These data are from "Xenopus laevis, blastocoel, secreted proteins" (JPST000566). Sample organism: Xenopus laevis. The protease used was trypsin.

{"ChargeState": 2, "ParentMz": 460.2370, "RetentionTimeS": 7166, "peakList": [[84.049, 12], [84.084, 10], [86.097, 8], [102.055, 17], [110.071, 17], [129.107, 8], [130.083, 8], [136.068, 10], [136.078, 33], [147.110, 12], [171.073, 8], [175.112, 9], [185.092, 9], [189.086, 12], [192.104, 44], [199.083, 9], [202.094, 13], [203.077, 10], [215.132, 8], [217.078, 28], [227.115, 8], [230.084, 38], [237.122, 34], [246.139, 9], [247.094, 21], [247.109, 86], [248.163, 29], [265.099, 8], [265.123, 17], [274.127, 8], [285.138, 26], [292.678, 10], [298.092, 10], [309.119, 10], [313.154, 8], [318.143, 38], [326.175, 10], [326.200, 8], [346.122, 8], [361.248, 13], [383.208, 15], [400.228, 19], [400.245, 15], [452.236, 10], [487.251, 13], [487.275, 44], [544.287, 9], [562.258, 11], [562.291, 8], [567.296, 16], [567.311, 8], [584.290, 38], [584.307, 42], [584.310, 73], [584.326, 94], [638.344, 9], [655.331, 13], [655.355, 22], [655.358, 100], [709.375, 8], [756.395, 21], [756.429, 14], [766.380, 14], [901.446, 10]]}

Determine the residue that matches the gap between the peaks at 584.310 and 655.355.
The interval measures 71.045 and matches alanine (A), residue mass 71.037.

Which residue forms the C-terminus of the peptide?
Residue: arginine (R).

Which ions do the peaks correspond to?
b2-H2O: 247.11
y6: 584.31
y4-NH3++: 192.10
b3-H2O: 318.14
a2: 237.12
immonium Y: 136.08
y7: 655.36
y8: 756.40
y4: 400.23
b2: 265.12
y6-NH3: 567.30
y4-NH3: 383.21
y5: 487.25
y3-NH3: 326.18
y1: 175.11
y7-NH3: 638.34
int(APSG): 313.15

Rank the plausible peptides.
1. YTAPSGPAR | almost certain, 99%

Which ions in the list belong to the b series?
b2.

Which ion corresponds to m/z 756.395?
You are looking at y8 at m/z 756.395, which corresponds to the last 8 residues (TAPSGPAR), charge 1+.

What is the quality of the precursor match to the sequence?
Error +3.8 ppm vs. calculated m/z 460.2352.

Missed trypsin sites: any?
Missed sites: 0.